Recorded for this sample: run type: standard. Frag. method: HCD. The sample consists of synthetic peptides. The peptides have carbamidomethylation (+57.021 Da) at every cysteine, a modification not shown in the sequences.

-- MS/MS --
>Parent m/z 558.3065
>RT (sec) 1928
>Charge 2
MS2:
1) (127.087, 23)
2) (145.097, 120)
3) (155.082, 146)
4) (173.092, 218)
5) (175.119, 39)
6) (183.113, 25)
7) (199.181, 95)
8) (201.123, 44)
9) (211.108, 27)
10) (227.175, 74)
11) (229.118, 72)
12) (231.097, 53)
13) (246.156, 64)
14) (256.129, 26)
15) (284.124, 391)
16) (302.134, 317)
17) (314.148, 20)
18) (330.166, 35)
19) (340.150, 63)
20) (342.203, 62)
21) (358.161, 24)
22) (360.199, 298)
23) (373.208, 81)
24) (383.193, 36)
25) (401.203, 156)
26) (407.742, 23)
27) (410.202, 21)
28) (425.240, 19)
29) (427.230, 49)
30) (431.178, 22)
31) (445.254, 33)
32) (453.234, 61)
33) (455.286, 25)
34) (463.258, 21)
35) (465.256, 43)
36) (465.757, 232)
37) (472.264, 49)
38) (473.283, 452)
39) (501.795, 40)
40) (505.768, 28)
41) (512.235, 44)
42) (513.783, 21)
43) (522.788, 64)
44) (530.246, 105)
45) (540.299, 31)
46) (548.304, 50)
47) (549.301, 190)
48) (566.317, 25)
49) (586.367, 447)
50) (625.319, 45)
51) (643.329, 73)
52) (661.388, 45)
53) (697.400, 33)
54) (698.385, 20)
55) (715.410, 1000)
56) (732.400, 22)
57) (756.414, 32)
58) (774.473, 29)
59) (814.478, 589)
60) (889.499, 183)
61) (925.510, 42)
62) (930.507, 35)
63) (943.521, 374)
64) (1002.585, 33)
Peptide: ATEVELLNAR (high, 99%)
PTMs: none | Formula: C47H82N14O17 | Mass error: +0.2 ppm | Explained intensity: 85% | Precursor neutral mass: 1114.598 Da
Peak annotations: 175.119 = y1; 246.156 = y2; 360.199 = y3; 473.283 = y4; 586.367 = y5; 715.410 = y6; 814.478 = y7; 407.742 = y7++; 943.521 = y8; 472.264 = y8++; 522.788 = y9++; 173.092 = b2; 302.134 = b3; 401.203 = b4; 530.246 = b5; 643.329 = b6; 756.414 = b7; 697.400 = y6-H2O; 698.385 = y6-NH3; 925.510 = y8-H2O; 463.258 = y8-H2O++; 513.783 = y9-H2O++; 155.082 = b2-H2O; 284.124 = b3-H2O; 383.193 = b4-H2O; 512.235 = b5-H2O; 625.319 = b6-H2O; 145.097 = a2; 373.208 = a4; 549.301 = prec-H2O++; 199.181 = int. LL-CO; 201.123 = int. EV-CO; 211.108 = int. EV-H2O; 227.175 = int. LL; 229.118 = int. EV; 231.097 = int. TE; 330.166 = int. TEV; 340.150 = int. EVE-H2O; 342.203 = int. VEL; 358.161 = int. EVE; 455.286 = int. VELL